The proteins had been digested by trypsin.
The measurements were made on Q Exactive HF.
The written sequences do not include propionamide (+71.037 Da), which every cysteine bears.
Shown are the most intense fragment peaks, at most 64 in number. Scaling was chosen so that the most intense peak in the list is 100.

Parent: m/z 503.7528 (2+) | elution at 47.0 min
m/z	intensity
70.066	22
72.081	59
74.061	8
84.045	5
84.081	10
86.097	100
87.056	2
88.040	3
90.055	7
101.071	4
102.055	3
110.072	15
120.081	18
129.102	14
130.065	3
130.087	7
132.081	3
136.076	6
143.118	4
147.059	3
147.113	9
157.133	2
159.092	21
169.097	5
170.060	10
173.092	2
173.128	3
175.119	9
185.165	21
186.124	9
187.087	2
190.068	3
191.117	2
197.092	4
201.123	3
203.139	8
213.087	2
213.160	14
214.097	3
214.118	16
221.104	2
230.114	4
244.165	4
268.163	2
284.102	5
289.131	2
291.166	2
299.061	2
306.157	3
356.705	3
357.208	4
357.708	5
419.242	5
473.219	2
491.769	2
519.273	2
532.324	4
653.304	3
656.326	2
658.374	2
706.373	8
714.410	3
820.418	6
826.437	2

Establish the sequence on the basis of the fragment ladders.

Neutral precursor mass: 1005.491 Da, from m/z 503.7528 at charge 2+.

y fragments, read from the C-terminus, starting with one water and one proton (19.018):
y1 175.119: +156.101 = R
y2 306.157: +131.038 = M
y3 419.242: +113.085 = L/I
y4 532.324: +113.082 = L/I
y5 706.373: +174.049 = C(+71.04)
y6 820.418: +114.045 = N
From the last y ion to the intact peptide (MH+): 186.08 = W

Answer: the peptide is WNCILMR, with calculated mass 1005.489 Da. Telling L from I takes more than these masses.

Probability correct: 99%
Ion assignments: L/I immonium at 86.097, W immonium at 159.092, y1 at 175.119, y5 at 706.373, y6 at 820.418, y3 at 419.242, b2-17 at 284.102, y4 at 532.324, y2 at 306.157, N immonium at 87.056, y2-17 at 289.131